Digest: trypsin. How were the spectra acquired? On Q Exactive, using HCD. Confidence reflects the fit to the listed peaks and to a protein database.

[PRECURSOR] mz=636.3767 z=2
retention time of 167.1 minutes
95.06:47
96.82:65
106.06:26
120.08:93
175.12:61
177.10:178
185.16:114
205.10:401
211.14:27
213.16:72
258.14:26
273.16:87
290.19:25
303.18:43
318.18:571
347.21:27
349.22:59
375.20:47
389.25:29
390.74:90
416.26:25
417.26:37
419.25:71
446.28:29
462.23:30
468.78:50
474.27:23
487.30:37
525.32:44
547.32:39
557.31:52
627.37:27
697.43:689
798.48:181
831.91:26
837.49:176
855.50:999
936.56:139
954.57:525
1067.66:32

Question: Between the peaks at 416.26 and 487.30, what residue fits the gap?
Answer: The gap amounts to 71.04; the matching residue is alanine (A) at residue mass 71.04.

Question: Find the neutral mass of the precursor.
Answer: 1270.739 Da. Working: subtract the proton mass 1.00728 from the m/z, then multiply by 2.

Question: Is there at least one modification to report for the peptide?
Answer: No.

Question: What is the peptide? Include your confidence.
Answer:
- GFIVGTPLALQR	99%

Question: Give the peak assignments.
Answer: y1 = 175.12; y2 = 303.18; y3 = 416.26; y4 = 487.30; y6 = 697.43; y6^2 = 349.22; y7 = 798.48; y8 = 855.50; y9 = 954.57; y10 = 1067.66; b2 = 205.10; b3 = 318.18; b5 = 474.27; y7-H2O^2 = 390.74; y8-H2O = 837.49; y8-H2O^2 = 419.25; y9-H2O = 936.56; y9-H2O^2 = 468.78; y10-H2O^2 = 525.32; b6-H2O = 557.31; a2 = 177.10; a3 = 290.19; a5 = 446.28; precursor-H2O^2 = 627.37; internal IV-CO = 185.16; internal PL = 211.14; internal IV = 213.16; internal VGT = 258.14; imm(F) = 120.08

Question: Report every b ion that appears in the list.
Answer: b2, b3 and b5.

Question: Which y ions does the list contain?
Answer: y1, y2, y3, y4, y6, y7, y8, y9 and y10.

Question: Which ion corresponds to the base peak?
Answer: It is y8 at m/z 855.50: the last 8 residues (GTPLALQR), charge 1+.

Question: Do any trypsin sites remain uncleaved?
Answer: Zero missed sites.